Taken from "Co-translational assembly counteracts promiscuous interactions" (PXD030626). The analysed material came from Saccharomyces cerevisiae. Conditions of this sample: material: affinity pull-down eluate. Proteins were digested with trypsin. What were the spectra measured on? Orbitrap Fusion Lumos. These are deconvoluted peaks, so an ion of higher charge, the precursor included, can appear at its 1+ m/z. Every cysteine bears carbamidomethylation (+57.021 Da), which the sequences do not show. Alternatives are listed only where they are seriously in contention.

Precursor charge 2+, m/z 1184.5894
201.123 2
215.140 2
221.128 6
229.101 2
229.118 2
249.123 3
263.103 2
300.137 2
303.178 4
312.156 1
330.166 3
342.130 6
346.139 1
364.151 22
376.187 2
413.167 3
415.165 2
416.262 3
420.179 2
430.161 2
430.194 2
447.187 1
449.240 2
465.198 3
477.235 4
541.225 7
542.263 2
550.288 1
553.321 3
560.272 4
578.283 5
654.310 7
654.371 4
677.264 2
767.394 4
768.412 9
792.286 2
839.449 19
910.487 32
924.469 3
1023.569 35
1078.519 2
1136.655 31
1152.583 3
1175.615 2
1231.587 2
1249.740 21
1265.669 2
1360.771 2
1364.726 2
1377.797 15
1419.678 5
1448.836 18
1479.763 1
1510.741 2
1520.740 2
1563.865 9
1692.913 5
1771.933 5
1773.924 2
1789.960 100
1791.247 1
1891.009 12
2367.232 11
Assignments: {"924.47": "y8", "1152.58": "y10 +EV", "1265.67": "y11 +L", "1364.73": "y12 +V", "1479.76": "y13 +D", "1078.52": "y19(2+)"}
Call: LVPMADFDDVLEVYSAEDLVK
Probability: 0.90
Lower-ranked matches: nothing close
PTMs: none
Molecular formula: C107H166N22O36S
Calculated mass: 2367.1556 Da
Explained intensity: 3%
Bonds covered: 6 of 20
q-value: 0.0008
Protein's organism: Saccharomyces cerevisiae